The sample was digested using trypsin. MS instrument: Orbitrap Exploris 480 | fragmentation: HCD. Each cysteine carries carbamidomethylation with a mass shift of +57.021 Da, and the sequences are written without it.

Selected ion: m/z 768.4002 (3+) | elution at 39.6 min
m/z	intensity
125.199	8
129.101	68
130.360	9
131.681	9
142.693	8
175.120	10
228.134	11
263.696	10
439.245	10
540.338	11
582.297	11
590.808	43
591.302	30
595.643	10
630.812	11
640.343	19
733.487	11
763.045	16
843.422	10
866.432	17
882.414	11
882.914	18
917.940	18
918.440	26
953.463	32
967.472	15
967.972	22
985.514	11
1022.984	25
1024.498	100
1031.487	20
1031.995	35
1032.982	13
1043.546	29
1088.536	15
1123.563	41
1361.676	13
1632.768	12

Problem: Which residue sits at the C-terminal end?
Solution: Arginine (R)

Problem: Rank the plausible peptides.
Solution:
1. KIQVAMGDVTHVASETIQGYR (confidence 99%)

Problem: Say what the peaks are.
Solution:
y1 175.120
y7 866.432
y8 953.463
y9 1024.498
y10 1123.563
y11^2+ 630.812
y12 1361.676
y15 1632.768
y16^2+ 882.414
y17^2+ 917.940
y18^2+ 967.472
y19^2+ 1031.487
b5 540.338
b8 843.422
b10 1043.546
b11^2+ 590.808
b12^2+ 640.343
y19-NH3^2+ 1022.984
b11-NH3^2+ 582.297
internal QV 228.134
y16^2+ isotope 882.914
y17^2+ isotope 918.440
y18^2+ isotope 967.972
y19^2+ isotope 1031.995